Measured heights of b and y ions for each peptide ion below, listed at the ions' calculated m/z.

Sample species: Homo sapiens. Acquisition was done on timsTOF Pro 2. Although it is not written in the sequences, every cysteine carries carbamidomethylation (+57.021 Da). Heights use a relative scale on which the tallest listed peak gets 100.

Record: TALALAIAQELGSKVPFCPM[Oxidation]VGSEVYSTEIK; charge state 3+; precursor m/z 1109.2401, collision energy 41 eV
357.213  41% b4
389.239  39% y3
470.297  60% b5
541.334  94% b6
577.319  31% y5
654.419  40% b7
684.398  55% b14(2+)
725.456  42% b8
728.355  76% y13(2+)
740.383  43% y6
808.371  19% y14(2+)
853.514  27% b9
930.431  100% y16(2+)
968.494  45% y8
979.966  5% y17(2+)
982.557  34% b10
1044.013  58% y18(2+)
1055.526  22% y9
1058.052  12% b20(2+)
1087.529  31% y19(2+)
1095.641  24% b11
1112.547  52% y10
1116.040  58% y20(2+)
1152.662  12% b12
1172.582  42% y21(2+)
1211.615  28% y11
1239.694  12% b13
1301.132  40% y23(2+)
1367.789  9% b14
1393.193  11% y25(2+)
1455.704  23% y13
1466.858  27% b15
1520.772  34% y28(2+)

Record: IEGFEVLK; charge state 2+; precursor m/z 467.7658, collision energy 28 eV
243.134  32% b2
260.197  41% y2
359.265  24% y3
488.308  15% y4
576.266  22% b5
635.376  30% y5
675.335  21% b6
692.398  100% y6
821.440  58% y7

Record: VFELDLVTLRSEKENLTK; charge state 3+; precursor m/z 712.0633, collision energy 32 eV
247.144  41% b2
376.187  61% b3
659.870  72% y11(2+)
717.382  52% b6
765.930  50% b13(2+)
823.460  32% y14(2+)
861.468  61% y7
880.002  100% y15(2+)
887.473  72% b15(2+)
944.523  61% y16(2+)
1018.057  48% y17(2+)
1104.601  31% y9